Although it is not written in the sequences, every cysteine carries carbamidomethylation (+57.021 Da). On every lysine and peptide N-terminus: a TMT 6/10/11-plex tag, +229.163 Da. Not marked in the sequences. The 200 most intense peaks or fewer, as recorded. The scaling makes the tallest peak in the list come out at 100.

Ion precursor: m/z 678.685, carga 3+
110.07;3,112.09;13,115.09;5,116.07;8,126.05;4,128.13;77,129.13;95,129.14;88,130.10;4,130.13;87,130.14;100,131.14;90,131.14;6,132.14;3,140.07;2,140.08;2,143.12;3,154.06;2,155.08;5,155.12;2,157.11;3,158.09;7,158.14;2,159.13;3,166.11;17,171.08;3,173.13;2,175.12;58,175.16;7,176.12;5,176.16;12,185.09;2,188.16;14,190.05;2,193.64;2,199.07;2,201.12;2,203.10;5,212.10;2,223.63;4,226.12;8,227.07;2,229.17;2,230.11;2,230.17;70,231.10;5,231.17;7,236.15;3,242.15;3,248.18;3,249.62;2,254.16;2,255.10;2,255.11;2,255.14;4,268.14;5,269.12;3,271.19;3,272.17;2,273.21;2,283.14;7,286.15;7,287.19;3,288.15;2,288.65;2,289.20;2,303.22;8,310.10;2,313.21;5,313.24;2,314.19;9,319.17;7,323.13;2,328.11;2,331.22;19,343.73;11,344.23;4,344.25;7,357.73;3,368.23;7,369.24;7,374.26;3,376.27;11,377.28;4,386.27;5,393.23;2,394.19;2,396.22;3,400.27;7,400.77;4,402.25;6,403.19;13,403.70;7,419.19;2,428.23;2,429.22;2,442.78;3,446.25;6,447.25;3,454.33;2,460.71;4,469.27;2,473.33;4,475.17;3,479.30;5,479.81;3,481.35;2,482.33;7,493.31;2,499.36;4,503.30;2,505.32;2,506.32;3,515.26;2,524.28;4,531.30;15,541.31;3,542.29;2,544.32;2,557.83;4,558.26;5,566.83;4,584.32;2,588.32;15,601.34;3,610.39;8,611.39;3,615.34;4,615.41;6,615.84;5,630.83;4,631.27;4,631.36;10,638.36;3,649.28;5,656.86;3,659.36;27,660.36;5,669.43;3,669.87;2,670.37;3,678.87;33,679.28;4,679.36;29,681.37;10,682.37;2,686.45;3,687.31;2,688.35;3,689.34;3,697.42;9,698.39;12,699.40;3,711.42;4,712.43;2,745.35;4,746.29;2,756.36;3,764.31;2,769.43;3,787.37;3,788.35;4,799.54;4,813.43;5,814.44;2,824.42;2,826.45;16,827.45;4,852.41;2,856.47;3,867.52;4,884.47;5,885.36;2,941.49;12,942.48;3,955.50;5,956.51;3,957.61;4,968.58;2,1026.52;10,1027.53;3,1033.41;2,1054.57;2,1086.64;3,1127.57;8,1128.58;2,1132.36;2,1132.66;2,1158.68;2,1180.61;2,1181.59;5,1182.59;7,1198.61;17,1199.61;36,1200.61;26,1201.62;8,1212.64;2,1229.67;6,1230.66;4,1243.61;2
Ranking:
- RLQSIGTEN[Deamidated]TEEN[Deamidated]RR (99%)
Mods: deamidation on N9 and deamidation on N13
Calculated monoisotopic mass: 2033.0341 Da
Backbone bonds with an ion: 11 of 14
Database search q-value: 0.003
Protein's organism: Homo sapiens
Stretches of unproven order: Q3-S4, I5-G6, T10-E11
Peak assignments: 112.09 = R-17 immonium; 128.13 = reporter; 129.13 = reporter; 129.14 = reporter; 130.13 = reporter; 130.14 = reporter; 131.14 = reporter; 131.14 = reporter; 132.14 = reporter iso1; 157.11 = y1-18; 158.09 = y1-17; 166.11 = y2^2; 175.12 = y1; 176.12 = y1 iso1; 193.64 = b1^2; 223.63 = y3^2; 230.17 = tag ion; 231.17 = tag ion iso1; 288.15 = y4^2; 288.65 = y4^2 iso1; 313.21 = y2-18; 314.19 = y2-17; 331.22 = y2; 357.73 = b4^2; 386.27 = b1; 403.19 = y6^2; 403.70 = y6^2 iso1; 428.23 = y3-18; 429.22 = y3-17; 442.78 = b6^2; 446.25 = y3; 447.25 = y3 iso1; 460.71 = y7^2; 475.17 = int EN[Deamidated]TE; 481.35 = b2-18; 482.33 = b2-17; 493.31 = b7^2; 499.36 = b2; 557.83 = b8^2; 558.26 = y4-17; 610.39 = b3-17; 611.39 = b3-17 iso1; 615.34 = b9^2; 615.84 = b9^2 iso1; 656.86 = b10-18^2; 687.31 = y5-17; 697.42 = b4-17; 787.37 = y6-18; 788.35 = y6-17; 852.41 = b13^2; 867.52 = b6-17; 968.58 = b7-17; 1212.64 = b9-17; 1229.67 = b9; 1230.66 = b9 iso1

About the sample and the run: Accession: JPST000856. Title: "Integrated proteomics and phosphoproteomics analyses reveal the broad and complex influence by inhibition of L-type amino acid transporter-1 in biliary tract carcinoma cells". The sample comes from Homo sapiens. The sample: strain: KKU-213; material: biliary tract cancer cells; extract: whole proteome. The protease here was trypsin. MS instrument: Q Exactive.